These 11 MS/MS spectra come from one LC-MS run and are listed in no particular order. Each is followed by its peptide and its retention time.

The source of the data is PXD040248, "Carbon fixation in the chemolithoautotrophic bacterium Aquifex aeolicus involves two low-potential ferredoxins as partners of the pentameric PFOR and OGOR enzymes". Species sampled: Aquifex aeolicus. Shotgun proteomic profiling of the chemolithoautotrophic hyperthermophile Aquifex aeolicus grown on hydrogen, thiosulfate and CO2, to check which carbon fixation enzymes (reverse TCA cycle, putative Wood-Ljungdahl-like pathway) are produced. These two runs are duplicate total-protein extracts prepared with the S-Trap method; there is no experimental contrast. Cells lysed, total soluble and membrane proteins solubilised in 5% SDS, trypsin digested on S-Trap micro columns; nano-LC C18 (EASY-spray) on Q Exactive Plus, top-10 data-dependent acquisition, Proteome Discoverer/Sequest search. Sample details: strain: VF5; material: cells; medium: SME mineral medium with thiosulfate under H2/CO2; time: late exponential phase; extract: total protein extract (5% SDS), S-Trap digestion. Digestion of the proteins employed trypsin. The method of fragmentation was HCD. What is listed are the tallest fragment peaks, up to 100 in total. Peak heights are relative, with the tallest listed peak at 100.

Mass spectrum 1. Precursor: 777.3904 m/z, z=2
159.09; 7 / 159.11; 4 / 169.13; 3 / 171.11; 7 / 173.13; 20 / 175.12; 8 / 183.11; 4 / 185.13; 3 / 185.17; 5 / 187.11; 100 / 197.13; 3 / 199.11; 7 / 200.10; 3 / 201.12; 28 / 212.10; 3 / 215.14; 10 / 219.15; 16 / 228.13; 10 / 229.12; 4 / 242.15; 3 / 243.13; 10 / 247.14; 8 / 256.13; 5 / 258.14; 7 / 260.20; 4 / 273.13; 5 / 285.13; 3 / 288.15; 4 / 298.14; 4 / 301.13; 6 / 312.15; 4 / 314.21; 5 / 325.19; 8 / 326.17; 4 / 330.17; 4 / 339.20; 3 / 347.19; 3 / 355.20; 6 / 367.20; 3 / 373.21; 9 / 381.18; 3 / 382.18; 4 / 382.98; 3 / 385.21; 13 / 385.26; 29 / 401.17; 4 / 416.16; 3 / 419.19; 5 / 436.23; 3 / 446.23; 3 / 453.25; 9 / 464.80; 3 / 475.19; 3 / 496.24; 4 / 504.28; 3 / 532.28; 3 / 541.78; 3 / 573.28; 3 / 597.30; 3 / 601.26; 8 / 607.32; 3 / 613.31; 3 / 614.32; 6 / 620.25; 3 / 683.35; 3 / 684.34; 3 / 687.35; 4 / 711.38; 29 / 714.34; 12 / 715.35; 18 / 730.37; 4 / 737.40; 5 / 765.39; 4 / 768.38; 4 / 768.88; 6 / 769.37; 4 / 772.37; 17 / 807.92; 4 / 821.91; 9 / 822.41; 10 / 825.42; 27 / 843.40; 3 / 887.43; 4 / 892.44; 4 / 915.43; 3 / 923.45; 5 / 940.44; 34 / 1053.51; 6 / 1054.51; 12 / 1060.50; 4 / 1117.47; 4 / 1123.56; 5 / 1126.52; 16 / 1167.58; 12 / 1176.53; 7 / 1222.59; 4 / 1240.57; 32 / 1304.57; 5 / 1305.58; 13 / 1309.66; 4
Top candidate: SLINWDNPNDPIR (99%)
Peak labels: Imm-W = 159.09 | a2 = 173.13 | y1 = 175.12 | b2-H2O = 183.11 | b2 = 201.12 | b3 = 314.21 | DPI internal = 326.17 | y6-H2O^2 = 347.19 | y3 = 385.26 | NWD internal = 416.16 | b5-NH3 = 597.30 | b5 = 614.32 | y6 = 711.38 | prec-H2O^2 = 768.38 | prec-NH3^2 = 768.88 | y7 = 825.42 | b7 = 843.40 | b8 = 940.44 | y9 = 1126.52 | y10 = 1240.57
Retention time: 122.8 min

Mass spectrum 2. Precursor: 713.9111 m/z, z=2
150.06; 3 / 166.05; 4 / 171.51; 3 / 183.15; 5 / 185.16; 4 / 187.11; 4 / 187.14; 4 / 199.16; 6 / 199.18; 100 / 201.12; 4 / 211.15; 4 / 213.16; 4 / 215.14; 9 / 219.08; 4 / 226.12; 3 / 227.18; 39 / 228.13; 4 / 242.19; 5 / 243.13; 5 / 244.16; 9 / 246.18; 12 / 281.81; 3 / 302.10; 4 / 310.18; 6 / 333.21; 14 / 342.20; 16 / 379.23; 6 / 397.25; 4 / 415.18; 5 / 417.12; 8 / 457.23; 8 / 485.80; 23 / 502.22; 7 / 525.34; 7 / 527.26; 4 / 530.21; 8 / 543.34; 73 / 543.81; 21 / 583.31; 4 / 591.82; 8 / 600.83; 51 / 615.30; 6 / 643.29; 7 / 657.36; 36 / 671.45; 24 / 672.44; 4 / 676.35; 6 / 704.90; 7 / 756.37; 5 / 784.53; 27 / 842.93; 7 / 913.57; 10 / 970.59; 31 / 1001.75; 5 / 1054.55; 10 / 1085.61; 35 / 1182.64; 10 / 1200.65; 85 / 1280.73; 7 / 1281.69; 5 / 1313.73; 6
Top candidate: LLDN[Deamidated]GELKPLSVK (99%)
Peak labels: PL-CO internal = 183.15 | SV internal = 187.11 | a2 = 199.18 | LS internal = 201.12 | PL internal = 211.15 | EL-CO internal = 215.14 | b2 = 227.18 | LK internal = 242.19 | EL internal = 243.13 | y2 = 246.18 | N[Deamidated]GE internal = 302.10 | y3 = 333.21 | b3 = 342.20 | PLSV internal = 397.25 | N[Deamidated]GEL internal = 415.18 | DN[Deamidated]GE internal = 417.12 | b4 = 457.23 | y9^2 = 485.80 | y5-H2O = 525.34 | y5 = 543.34 | y11-H2O^2 = 591.82 | y11^2 = 600.83 | b6 = 643.29 | y12^2 = 657.36 | y6 = 671.45 | prec-H2O^2 = 704.90 | b7 = 756.37 | y7 = 784.53 | y8 = 913.57 | y9 = 970.59 | y11-H2O = 1182.64 | y11 = 1200.65 | y12 = 1313.73
Retention time: 94.7 min

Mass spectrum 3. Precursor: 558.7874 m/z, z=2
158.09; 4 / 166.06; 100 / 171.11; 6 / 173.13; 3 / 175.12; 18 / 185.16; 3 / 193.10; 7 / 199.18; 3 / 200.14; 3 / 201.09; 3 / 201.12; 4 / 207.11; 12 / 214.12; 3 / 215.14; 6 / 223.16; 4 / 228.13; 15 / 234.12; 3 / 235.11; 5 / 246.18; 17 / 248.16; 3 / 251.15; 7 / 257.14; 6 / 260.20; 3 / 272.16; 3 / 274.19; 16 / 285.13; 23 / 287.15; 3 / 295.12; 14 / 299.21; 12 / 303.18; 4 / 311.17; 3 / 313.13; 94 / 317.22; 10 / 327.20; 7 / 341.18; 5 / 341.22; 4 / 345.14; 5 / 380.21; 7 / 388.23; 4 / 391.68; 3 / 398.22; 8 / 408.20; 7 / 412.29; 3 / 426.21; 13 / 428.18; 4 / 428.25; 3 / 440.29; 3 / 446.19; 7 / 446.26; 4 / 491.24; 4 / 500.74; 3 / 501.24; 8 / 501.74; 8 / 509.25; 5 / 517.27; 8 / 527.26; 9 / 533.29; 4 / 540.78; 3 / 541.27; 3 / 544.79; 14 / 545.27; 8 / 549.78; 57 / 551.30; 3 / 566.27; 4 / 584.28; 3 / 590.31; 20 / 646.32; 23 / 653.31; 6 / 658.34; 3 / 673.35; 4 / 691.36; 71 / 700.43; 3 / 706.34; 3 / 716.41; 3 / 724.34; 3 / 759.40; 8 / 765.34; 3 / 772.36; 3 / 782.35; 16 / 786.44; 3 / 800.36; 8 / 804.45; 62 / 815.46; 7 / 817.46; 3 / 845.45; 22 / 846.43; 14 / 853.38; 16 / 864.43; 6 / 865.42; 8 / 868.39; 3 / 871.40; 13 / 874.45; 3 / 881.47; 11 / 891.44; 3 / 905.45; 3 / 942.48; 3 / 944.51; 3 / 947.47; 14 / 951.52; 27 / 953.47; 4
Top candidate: [Formyl]-HFITGSEAVK (90%)
Peak labels: b1 = 166.06 | AV internal = 171.11 | EA internal = 201.09 | IT internal = 215.14 | y2 = 246.18 | ITG internal = 272.16 | a2 = 285.13 | y6-NH3^2 = 287.15 | b2-H2O = 295.12 | y3-H2O = 299.21 | b2 = 313.13 | y3 = 317.22 | GSEA internal = 345.14 | b7-H2O^2 = 391.68 | a3 = 398.22 | b3-H2O = 408.20 | b3 = 426.21 | y4-H2O = 428.25 | y4 = 446.26 | b4-H2O = 509.25 | b4 = 527.26 | y5 = 533.29 | prec-H2O^2 = 549.78 | b5-H2O = 566.27 | b5 = 584.28 | y6 = 590.31 | b6-H2O = 653.31 | y7-H2O = 673.35 | y7 = 691.36 | b7-H2O = 782.35 | y8-H2O = 786.44 | b7 = 800.36 | y8 = 804.45 | b8-H2O = 853.38 | b8 = 871.40 | y9 = 951.52
Retention time: 61.1 min

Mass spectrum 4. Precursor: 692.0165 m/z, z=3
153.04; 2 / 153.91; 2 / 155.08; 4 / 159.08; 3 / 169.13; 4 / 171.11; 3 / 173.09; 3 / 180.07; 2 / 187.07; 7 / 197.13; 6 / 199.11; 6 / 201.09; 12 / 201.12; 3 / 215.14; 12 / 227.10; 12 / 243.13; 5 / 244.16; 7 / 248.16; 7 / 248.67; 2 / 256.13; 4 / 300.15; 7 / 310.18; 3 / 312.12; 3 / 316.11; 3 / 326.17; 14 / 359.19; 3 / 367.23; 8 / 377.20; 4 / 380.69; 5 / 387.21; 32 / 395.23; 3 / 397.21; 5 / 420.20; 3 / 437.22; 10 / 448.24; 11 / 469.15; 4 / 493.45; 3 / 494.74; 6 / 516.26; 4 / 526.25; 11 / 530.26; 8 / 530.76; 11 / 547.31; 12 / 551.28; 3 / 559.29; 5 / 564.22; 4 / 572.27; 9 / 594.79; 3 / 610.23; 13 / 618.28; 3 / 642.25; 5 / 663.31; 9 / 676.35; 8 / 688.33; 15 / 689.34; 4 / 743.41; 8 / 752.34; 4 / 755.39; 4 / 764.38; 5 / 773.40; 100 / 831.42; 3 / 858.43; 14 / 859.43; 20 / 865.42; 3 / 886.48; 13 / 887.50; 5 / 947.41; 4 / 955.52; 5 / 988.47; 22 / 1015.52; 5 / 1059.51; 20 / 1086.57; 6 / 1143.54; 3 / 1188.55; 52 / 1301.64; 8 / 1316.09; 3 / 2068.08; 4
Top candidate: GELHPEPVEAELPEVAETK (99%)
Peak labels: a2 = 159.08 | PV-CO internal = 169.13 | VA internal = 171.11 | EA-CO internal = 173.09 | b2 = 187.07 | PV internal = 197.13 | PE-CO internal = 199.11 | EA internal = 201.09 | EL-CO internal = 215.14 | PE internal = 227.10 | EL internal = 243.13 | y2 = 248.16 | b3 = 300.15 | EPV internal = 326.17 | y3-H2O = 359.19 | y3 = 377.20 | b7^2 = 380.69 | y7^2 = 387.21 | PVEA internal = 397.21 | b4 = 437.22 | y4 = 448.24 | b9^2 = 494.74 | b5-H2O = 516.26 | PVEAE internal = 526.25 | b10^2 = 530.26 | b10^2 M+1 = 530.76 | y5 = 547.31 | b6 = 663.31 | y6 = 676.35 | y7-H2O = 755.39 | y7 = 773.40 | b8 = 859.43 | y8 = 886.48 | b9 = 988.47 | y9 = 1015.52 | b10 = 1059.51 | y10 = 1086.57 | b11 = 1188.55 | b12 = 1301.64
Retention time: 100.2 min

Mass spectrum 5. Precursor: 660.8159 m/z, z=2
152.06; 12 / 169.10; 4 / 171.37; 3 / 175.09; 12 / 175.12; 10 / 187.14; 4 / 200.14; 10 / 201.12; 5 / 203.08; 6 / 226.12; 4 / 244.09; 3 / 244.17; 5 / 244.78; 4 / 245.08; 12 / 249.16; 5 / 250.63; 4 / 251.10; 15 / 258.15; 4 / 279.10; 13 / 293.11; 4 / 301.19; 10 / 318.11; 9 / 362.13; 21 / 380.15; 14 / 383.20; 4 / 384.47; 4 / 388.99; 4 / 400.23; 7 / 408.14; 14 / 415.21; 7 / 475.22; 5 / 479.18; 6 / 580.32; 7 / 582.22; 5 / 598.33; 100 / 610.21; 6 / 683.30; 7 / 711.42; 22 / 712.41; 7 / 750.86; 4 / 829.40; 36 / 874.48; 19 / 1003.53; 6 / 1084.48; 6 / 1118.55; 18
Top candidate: AMDEYIPTPQR (99%)
Peak labels: a2 = 175.09 | y1 = 175.12 | b2 = 203.08 | PQ internal = 226.12 | DE internal = 245.08 | EY internal = 293.11 | b3 = 318.11 | y3-NH3 = 383.20 | y3 = 400.23 | DEY internal = 408.14 | y5-H2O = 580.32 | a5 = 582.22 | y5 = 598.33 | b5 = 610.21 | y6 = 711.42 | y7 = 874.48 | y8 = 1003.53 | y9 = 1118.55
Retention time: 83.0 min

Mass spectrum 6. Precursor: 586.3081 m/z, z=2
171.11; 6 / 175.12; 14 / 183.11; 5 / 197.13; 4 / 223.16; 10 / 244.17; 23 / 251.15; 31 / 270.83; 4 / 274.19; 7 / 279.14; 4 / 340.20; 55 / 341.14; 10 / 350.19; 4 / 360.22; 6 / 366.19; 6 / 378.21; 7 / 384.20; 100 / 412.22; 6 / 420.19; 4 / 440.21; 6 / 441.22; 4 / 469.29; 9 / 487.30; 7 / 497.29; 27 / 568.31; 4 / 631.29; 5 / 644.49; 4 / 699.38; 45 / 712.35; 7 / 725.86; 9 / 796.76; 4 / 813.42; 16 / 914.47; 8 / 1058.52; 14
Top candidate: IGSTNPDNVVR (99%)
Peak labels: b2 = 171.11 | y1 = 175.12 | y2 = 274.19 | y6^2 = 350.19 | y4 = 487.30 | y6 = 699.38 | y7 = 813.42 | y8 = 914.47 | y10 = 1058.52
Retention time: 42.0 min

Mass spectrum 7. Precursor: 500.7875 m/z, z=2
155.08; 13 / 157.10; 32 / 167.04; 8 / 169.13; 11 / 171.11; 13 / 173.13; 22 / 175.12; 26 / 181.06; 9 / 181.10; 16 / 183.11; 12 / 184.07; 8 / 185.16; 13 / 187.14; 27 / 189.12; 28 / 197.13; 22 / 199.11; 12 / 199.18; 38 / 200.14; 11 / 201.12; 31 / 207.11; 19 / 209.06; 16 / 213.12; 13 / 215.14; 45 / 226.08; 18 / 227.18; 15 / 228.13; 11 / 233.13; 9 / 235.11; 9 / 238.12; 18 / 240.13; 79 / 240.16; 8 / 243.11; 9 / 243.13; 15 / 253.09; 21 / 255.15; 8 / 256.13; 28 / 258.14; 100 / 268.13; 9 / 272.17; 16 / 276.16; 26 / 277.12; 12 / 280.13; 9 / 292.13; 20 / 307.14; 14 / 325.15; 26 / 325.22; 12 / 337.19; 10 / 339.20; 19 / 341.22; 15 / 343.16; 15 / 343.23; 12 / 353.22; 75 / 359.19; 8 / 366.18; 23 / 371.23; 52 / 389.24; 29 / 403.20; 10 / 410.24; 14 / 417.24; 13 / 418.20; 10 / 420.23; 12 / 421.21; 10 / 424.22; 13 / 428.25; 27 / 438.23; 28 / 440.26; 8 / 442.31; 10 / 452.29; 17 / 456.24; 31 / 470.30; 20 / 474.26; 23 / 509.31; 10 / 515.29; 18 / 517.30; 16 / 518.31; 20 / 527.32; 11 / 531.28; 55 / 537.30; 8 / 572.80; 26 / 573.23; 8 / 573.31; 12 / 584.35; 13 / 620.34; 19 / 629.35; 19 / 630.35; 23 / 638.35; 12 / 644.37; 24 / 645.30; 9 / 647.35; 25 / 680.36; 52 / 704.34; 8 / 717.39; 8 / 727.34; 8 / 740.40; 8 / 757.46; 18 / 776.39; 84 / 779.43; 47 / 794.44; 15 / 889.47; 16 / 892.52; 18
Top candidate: GVTIVGPTSLG (99%)
Peak labels: b2 = 157.10 | y2-H2O = 171.11 | y2 = 189.12 | GPT-H2O internal = 238.12 | b3-H2O = 240.13 | GPT internal = 256.13 | b3 = 258.14 | y3 = 276.16 | GPTS internal = 343.16 | a4 = 343.23 | b4-H2O = 353.22 | y4-H2O = 359.19 | b4 = 371.23 | b5-H2O = 452.29 | y5-H2O = 456.24 | b5 = 470.30 | y5 = 474.26 | b6-H2O = 509.31 | b6 = 527.32 | y6 = 531.28 | y7 = 630.35 | b9-H2O = 794.44
Retention time: 108.8 min

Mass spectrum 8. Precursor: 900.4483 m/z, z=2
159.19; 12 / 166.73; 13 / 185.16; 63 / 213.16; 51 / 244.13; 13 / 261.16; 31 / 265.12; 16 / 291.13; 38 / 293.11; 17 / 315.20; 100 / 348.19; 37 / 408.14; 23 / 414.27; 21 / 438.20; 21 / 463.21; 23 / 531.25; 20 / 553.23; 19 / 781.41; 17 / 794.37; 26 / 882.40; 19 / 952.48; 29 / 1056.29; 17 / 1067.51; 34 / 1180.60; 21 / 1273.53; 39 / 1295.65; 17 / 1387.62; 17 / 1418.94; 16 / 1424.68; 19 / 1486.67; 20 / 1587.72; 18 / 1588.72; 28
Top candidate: VIYEDLN[Deamidated]GNTHEVPAK (98%)
Peak labels: a2 = 185.16 | b2 = 213.16 | YE-CO internal = 265.12 | YE internal = 293.11 | y3 = 315.20 | YED internal = 408.14 | y4 = 414.27 | y7 = 781.41 | y14^2 = 794.37 | y9 = 952.48 | y10 = 1067.51 | y11 = 1180.60 | y13 = 1424.68 | y14 = 1587.72 | y14 M+1 = 1588.72
Retention time: 76.8 min

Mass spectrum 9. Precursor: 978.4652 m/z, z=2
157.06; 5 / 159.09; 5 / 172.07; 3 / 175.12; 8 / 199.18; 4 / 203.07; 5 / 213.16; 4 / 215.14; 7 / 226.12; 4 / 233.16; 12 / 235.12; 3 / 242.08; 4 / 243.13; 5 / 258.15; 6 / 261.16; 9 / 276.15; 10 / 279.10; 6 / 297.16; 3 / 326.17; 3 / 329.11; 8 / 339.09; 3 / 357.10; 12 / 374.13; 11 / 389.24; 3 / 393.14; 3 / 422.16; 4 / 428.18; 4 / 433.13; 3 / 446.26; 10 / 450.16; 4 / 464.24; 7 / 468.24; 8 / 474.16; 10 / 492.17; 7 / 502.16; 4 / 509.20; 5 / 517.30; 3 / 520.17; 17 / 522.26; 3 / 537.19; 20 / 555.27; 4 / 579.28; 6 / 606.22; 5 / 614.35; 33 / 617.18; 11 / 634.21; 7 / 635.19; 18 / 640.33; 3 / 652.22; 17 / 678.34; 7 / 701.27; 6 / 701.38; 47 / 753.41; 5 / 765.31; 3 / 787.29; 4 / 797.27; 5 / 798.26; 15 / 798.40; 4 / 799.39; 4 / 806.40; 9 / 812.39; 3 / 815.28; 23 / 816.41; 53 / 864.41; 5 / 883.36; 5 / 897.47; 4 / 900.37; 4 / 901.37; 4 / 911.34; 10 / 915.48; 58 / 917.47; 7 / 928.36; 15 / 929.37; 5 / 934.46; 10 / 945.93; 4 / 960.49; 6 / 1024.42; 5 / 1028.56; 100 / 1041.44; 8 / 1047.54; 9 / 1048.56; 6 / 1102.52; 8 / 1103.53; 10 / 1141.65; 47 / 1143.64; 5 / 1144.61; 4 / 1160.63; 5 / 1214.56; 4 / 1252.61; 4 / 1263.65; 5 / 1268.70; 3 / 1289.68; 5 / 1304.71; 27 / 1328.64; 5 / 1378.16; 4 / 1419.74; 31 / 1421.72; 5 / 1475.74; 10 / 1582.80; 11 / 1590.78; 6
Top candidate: N[Deamidated]SGNYDYILVDSPAGIEK (90%)
Peak labels: GN internal = 172.07 | b2 = 203.07 | LV internal = 213.16 | IE-CO internal = 215.14 | PAG internal = 226.12 | b3-H2O = 242.08 | IE internal = 243.13 | y2-H2O = 258.15 | y2 = 276.15 | YD internal = 279.10 | b4-NH3 = 357.10 | b4 = 374.13 | y3 = 389.24 | NYD internal = 393.14 | y4 = 446.26 | GNYD internal = 450.16 | PAGIE internal = 468.24 | a5 = 509.20 | y5 = 517.30 | b5-NH3 = 520.17 | b5 = 537.19 | y6 = 614.35 | b6-H2O = 634.21 | b6-NH3 = 635.19 | b6 = 652.22 | y7 = 701.38 | b7-H2O = 797.27 | b7-NH3 = 798.26 | y8-H2O = 798.40 | y8-H2O M+1 = 799.39 | b7 = 815.28 | y8 = 816.41 | y9-H2O = 897.47 | a8 = 900.37 | a8 M+1 = 901.37 | b8-NH3 = 911.34 | y9 = 915.48 | b8 = 928.36 | b9-NH3 = 1024.42 | y10 = 1028.56 | b9 = 1041.44 | y11 = 1141.65 | y12 = 1304.71 | y13 = 1419.74 | y14 = 1582.80
Retention time: 131.8 min

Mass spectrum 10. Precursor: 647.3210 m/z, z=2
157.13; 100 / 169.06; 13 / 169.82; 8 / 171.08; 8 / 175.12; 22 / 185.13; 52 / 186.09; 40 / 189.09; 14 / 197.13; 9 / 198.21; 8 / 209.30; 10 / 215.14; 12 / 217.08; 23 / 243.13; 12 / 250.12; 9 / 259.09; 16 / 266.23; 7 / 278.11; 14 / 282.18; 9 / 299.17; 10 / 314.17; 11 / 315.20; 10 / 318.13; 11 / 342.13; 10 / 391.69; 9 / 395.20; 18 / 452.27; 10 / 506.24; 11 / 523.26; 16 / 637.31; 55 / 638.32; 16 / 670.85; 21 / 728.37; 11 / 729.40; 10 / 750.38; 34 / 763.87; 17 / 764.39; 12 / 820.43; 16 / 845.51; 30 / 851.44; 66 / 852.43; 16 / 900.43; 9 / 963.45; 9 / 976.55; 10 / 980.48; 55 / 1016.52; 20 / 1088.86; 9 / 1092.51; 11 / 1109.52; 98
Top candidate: AIEETLNQGYR (90%)
Peak labels: a2 = 157.13 | y1 = 175.12 | b2 = 185.13 | QG internal = 186.09 | TL-H2O internal = 197.13 | TL internal = 215.14 | IE internal = 243.13 | EE internal = 259.09 | b3 = 314.17 | y3 = 395.20 | y4-NH3 = 506.24 | y4 = 523.26 | y5 = 637.31 | prec-H2O^2 = 638.32 | y6 = 750.38 | y7 = 851.44 | y8-NH3 = 963.45 | y8 = 980.48 | y9-NH3 = 1092.51 | y9 = 1109.52
Retention time: 64.8 min

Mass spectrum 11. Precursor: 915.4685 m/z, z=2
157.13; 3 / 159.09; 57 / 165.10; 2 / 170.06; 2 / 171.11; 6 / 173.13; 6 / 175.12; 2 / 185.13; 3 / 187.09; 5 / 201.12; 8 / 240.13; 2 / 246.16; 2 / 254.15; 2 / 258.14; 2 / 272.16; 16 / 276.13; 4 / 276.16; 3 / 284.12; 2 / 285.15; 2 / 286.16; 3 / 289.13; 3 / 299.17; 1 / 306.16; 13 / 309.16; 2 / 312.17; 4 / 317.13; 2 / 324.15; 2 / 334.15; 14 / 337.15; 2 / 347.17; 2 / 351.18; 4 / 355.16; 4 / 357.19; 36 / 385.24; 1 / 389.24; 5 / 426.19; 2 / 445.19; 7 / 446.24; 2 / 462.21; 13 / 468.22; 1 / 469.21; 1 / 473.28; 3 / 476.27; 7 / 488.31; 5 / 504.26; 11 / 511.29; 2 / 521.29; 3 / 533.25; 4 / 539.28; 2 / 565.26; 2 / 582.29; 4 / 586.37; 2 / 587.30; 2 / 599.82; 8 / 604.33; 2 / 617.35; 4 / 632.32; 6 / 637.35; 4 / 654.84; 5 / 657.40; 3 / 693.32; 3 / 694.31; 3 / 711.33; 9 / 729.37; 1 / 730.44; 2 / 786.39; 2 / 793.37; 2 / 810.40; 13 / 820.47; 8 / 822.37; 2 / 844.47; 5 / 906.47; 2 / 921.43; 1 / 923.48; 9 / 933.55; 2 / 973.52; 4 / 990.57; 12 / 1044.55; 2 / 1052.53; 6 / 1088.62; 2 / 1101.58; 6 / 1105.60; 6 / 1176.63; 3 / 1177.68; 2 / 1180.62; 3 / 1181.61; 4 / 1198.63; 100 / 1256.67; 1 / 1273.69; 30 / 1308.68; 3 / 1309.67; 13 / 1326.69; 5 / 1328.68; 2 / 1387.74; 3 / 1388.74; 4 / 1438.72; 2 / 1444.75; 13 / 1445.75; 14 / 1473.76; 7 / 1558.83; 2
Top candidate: AVWFQPGAENLEVIEK (90%)
Peak labels: Imm-W = 159.09 | b2 = 171.11 | y2-H2O = 258.14 | VW internal = 286.16 | WF-CO internal = 306.16 | WF internal = 334.15 | PGAE internal = 355.16 | b3 = 357.19 | y3 = 389.24 | WFQ internal = 462.21 | PGAEN internal = 469.21 | a4 = 476.27 | y4 = 488.31 | b4 = 504.26 | PGAENL internal = 582.29 | y11^2 = 599.82 | y5 = 617.35 | b5 = 632.32 | y12-H2O^2 = 654.84 | b6 = 729.37 | b7 = 786.39 | y7 = 844.47 | prec-H2O^2 = 906.47 | y8 = 973.52 | y9 = 1044.55 | y10 = 1101.58 | y11-H2O = 1180.62 | y11-NH3 = 1181.61 | y11 = 1198.63 | y12-H2O = 1308.68 | y12-NH3 = 1309.67 | y12 = 1326.69 | y13 = 1473.76
Retention time: 131.4 min